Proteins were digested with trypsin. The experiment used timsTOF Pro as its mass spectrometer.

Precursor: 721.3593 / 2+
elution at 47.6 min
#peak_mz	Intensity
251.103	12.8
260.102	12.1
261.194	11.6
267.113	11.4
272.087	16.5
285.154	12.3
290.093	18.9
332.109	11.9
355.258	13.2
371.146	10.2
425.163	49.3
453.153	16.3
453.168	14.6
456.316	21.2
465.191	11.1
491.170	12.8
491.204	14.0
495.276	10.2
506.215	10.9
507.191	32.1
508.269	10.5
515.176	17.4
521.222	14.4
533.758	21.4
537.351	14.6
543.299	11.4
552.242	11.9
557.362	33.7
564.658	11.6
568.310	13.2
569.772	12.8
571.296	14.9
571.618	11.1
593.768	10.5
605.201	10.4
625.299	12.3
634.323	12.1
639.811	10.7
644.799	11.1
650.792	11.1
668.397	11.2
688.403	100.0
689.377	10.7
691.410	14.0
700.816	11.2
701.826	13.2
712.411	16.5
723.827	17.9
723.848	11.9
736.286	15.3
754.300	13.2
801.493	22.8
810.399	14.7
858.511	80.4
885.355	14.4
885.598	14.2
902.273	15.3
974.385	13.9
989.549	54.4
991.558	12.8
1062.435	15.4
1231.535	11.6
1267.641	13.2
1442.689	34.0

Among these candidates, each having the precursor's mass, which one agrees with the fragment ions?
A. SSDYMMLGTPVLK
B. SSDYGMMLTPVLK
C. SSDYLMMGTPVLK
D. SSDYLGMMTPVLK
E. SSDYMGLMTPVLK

SSDYMGLMTPVLK, listed as E. b and y ions that find a matching peak: 10 for A, 10 for B, 9 for C, 11 for D and 13 for E.

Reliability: 0.99
Fragment ions:
  456.316 y4+
  557.362 y5+
  688.403 y6+
  801.493 y7+
  858.511 y8+
  989.549 y9+
  495.276 y9++
  1267.641 y11+
  634.323 y11++
  290.093 b3+
  453.168 b4+
  754.300 b7+
  885.355 b8+
  272.087 b3-H2O+
  736.286 b7-H2O+
  425.163 a4+